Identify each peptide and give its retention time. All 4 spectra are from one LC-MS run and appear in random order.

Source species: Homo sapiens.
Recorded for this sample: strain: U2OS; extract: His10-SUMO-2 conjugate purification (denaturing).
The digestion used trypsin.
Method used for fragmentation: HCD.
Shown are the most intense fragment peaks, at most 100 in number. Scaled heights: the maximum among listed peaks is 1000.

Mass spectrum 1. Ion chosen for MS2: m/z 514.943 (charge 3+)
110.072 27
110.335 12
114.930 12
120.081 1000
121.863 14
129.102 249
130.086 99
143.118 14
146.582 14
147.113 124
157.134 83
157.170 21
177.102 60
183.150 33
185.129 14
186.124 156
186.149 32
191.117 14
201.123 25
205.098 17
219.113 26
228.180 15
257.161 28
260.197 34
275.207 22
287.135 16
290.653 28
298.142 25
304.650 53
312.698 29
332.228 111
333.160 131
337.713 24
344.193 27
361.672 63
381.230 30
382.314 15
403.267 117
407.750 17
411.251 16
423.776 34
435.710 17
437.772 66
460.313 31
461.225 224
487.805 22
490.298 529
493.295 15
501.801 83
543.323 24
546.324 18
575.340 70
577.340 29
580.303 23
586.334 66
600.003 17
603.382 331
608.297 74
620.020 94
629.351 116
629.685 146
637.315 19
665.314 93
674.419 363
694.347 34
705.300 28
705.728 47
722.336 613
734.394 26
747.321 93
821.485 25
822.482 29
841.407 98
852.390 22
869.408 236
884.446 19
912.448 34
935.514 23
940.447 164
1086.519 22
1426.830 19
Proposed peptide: [Carbamyl]-RGFGFGGFAISAGKK (99%)
Assigned peaks: 120.081 = immonium F, 722.336 = b7, 490.298 = y5, 674.419 = y7, 603.382 = y6, 129.102 = y1-H2O, 869.408 = b8, 461.225 = b4, 940.447 = b9, 186.124 = internal GK, 333.160 = b6++, 147.113 = y1, 403.267 = y4, 332.228 = y3, 130.086 = y1-NH3, 841.407 = a8, 665.314 = b6, 157.134 = internal AI-CO, 608.297 = b5, 361.672 = b7++, 177.102 = internal GF-CO, 304.650 = b5++, 912.448 = a9, 257.161 = internal AGK, 344.193 = internal SAGK, 219.113 = internal FA, 821.485 = y8, 201.123 = internal IS, 337.713 = y7++, 580.303 = a5, 275.207 = y2, 205.098 = internal GF, 411.251 = y8++, 185.129 = internal AI, 191.117 = internal FA-CO
RT (min): 62.9

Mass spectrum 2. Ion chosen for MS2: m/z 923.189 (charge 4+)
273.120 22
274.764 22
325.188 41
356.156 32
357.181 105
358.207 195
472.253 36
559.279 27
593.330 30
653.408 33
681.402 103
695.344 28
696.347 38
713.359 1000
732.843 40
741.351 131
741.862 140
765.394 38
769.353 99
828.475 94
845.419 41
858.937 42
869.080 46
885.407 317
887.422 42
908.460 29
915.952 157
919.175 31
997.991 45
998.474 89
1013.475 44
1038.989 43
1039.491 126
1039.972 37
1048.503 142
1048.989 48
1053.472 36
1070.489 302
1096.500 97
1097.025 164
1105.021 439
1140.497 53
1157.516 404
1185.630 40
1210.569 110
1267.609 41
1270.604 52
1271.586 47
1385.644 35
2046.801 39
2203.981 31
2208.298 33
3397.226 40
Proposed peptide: PTRLNVFKNDQDTWDYTNPNLSGQGDPGSNPNK (99%)
Assigned peaks: 713.359 = y7, 1105.021 = b18++, 1157.516 = y12, 885.407 = y9, 1070.489 = y11, 358.207 = y3, 915.952 = b15++, 741.351 = y15++, 1039.491 = b17-NH3++, 1210.569 = b20++, 357.181 = y7++, 681.402 = b6, 769.353 = b19+++, 1096.500 = b18-NH3++, 828.475 = b7, 1140.497 = y12-NH3, 1270.604 = y13, 1013.475 = y10, 1038.989 = b17-H2O++, 325.188 = internal PNL, 732.843 = y15-NH3++, 1185.630 = b10, 765.394 = b13++, 472.253 = y4, 1053.472 = y11-NH3, 653.408 = a6, 356.156 = internal PGSN, 593.330 = b10++, 695.344 = y7-H2O, 559.279 = y5, 273.120 = internal SGQ
RT (min): 58.7

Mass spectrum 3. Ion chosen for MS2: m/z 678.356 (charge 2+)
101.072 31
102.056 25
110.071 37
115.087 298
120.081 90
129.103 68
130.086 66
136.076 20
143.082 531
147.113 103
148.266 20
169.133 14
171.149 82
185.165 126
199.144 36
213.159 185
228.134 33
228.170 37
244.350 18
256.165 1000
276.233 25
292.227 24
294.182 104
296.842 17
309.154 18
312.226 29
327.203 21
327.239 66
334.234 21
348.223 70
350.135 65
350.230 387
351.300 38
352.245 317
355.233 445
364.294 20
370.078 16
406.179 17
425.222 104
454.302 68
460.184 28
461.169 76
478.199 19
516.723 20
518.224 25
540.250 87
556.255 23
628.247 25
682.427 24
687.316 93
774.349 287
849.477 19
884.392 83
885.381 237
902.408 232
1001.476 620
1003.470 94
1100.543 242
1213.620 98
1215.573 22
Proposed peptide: [Carbamyl]-VLVVQSFDMFK (99%)
Assigned peaks: 256.165 = b2, 1001.476 = y8, 143.082 = b1, 355.233 = b3, 115.087 = a1, 774.349 = y6, 1100.543 = y9, 885.381 = y7-NH3, 902.408 = y7, 213.159 = internal LV, 185.165 = internal LV-CO, 294.182 = y2, 425.222 = y3, 147.113 = y1, 1213.620 = y10, 687.316 = y5, 120.081 = immonium F, 540.250 = y4, 884.392 = y7-H2O, 171.149 = internal VV-CO, 454.302 = b4, 129.103 = y1-H2O, 130.086 = y1-NH3, 327.239 = a3, 350.135 = internal SFD, 228.170 = a2, 199.144 = internal VV, 228.134 = internal VQ, 101.072 = immonium Q, 312.226 = internal LVV, 327.203 = internal VVQ
RT (min): 102.0

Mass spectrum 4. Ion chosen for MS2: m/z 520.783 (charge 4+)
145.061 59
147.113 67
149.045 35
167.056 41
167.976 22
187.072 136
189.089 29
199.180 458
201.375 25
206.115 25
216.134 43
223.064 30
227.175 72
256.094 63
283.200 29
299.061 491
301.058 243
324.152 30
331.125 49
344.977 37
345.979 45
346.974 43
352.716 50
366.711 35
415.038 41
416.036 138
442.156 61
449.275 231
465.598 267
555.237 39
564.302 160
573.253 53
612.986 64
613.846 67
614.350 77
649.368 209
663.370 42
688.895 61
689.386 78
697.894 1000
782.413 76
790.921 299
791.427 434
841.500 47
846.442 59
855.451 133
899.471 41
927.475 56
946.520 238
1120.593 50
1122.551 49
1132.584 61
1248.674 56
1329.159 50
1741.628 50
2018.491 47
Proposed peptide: ILGSEGEPAFRFLVDSSKK (99%)
Assigned peaks: 697.894 = y12++, 199.180 = a2, 791.427 = y14++ isotope, 790.921 = y14++, 465.598 = y12+++, 449.275 = y4, 649.368 = y11++, 564.302 = y5, 187.072 = internal EG, 855.451 = y15++, 689.386 = y12-NH3++, 614.350 = y10++ isotope, 782.413 = y14-NH3++, 227.175 = b2, 613.846 = y10++, 147.113 = y1, 688.895 = y12-H2O++, 145.061 = internal GS, 846.442 = y15-H2O++, 927.475 = y17++, 331.125 = internal GSEG, 216.134 = y4-H2O++, 663.370 = y6
RT (min): 66.2